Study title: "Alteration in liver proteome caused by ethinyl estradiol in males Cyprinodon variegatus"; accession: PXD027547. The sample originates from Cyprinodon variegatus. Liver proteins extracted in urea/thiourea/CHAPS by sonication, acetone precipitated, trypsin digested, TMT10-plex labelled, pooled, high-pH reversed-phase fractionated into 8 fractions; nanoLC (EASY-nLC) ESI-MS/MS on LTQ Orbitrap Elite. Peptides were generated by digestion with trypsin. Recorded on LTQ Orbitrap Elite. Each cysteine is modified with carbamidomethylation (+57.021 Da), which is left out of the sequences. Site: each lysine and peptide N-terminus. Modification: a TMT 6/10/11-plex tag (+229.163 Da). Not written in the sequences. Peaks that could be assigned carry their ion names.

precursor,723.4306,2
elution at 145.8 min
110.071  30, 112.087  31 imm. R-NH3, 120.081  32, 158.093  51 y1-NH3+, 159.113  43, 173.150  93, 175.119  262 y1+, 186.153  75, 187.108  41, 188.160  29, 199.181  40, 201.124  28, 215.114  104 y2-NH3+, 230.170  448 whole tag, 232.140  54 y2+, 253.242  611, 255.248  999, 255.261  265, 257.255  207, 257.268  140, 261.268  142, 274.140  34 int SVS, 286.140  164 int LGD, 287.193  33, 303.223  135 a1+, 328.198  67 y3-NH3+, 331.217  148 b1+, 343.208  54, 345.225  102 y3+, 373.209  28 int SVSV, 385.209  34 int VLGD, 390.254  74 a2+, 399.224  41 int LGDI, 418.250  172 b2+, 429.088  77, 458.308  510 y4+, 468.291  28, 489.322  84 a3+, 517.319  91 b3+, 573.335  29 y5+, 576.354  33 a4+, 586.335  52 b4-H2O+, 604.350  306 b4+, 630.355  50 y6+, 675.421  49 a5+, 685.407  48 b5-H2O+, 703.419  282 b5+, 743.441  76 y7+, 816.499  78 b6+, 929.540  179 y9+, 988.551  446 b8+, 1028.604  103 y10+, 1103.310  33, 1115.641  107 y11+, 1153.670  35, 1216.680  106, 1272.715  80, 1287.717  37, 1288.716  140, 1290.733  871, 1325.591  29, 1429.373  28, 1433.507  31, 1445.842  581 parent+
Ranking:
1. TSVSVLGDILGR (99%)
Molecular formula: C60[13C]4H113N16[15N]O20 | Precursor error: +1.0 ppm | Explained intensity: 54% | Bond coverage: 11 of 11 | Source protein: Alpha-2-macroglobulin-P-like (A0A3Q2EBV8) | Precursor neutral mass: 1444.847 Da | Stretches of unproven order: none